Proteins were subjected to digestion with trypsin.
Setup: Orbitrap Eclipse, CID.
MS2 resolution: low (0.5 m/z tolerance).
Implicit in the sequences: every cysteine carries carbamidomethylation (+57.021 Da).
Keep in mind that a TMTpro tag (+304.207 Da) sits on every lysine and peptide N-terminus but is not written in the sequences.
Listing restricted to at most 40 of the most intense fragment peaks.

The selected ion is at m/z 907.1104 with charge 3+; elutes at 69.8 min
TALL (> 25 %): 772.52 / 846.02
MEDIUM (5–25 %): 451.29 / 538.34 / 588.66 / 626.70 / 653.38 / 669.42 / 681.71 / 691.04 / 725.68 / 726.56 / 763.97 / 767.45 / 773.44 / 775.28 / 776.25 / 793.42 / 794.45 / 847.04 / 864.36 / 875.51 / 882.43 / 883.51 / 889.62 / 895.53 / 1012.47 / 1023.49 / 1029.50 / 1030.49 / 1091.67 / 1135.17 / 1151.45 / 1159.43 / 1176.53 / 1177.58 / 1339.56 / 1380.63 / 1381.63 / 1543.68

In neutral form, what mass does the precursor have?
Evaluating 3 × (m/z − 1.00728) gives 2718.309 Da.

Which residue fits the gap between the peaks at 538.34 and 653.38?
Gap 115.04: aspartate (D), residue mass 115.03.

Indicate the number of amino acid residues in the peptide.
Number of residues: 17.

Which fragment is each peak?
451.29 [y1] | 538.34 [y2] | 653.38 [y3] | 767.45 [y4] | 882.43 [y5] | 1029.50 [y6] | 1176.53 [y7] | 588.66 [y7^2+] | 1339.56 [y8] | 793.42 [b4] | 1023.49 [b6] | 1151.45 [b7] | 626.70 [b8^2+] | 1380.63 [b9] | 691.04 [b9^2+] | 1543.68 [b10] | 772.52 [b10^2+] | 846.02 [b11^2+] | 864.36 [y5-H2O] | 1012.47 [y6-NH3] | 1135.17 [b16^2+ or y16-H2O^2+] | 883.51 [y5 isotope] | 1030.49 [y6 isotope] | 1177.58 [y7 isotope] | 1381.63 [b9 isotope]

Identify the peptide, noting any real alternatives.
QSCITEQTQYFFDNDSK (high, 99%)

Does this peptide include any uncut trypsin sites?
Zero missed sites.

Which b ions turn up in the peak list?
b4, b6, b7, b8, b9, b10 and b11.

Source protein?
Voltage-dependent calcium channel subunit alpha-2/delta-1 (CACNA2D1, P54289), residues 972 to 988.